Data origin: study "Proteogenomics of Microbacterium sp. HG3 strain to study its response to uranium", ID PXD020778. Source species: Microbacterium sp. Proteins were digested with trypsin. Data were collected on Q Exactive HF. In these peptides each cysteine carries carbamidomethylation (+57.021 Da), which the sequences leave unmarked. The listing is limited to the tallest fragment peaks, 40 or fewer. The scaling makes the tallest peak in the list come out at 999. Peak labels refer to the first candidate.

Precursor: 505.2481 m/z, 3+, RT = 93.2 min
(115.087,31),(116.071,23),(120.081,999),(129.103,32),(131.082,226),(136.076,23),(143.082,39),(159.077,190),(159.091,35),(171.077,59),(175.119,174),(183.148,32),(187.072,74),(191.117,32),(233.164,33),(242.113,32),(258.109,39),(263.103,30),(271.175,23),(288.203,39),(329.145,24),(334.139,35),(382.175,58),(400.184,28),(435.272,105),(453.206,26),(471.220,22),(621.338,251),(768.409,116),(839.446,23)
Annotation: y1 +R (175.119), y2 +L (288.203), y3 +F (435.272), y5 +DA (621.338), y6 +F (768.409), y7 +A (839.446), b2 +SA (159.077), y2-NH3 (271.175), b4-H2O (329.145), b5-H2O (400.184), b6-H2O (471.220), a2 (131.082), int. AA-CO (115.087), int. AA (143.082), int. AD (187.072), int. AAD (258.109), int. FD (263.103), int. DAF (334.139), immonium F (120.081)
Proposed peptide: SASTAAADAFDAFLR, probability 0.99
PTMs: none
Elemental formula: C66H100N18O23
Calculated mass: 1512.7209 Da
Error: +1.1 ppm
Share of listed intensity explained: 86%
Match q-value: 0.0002
Neutral mass: 1512.722 Da
Order taken from the database: S1-A2, S3-D8, D11-A12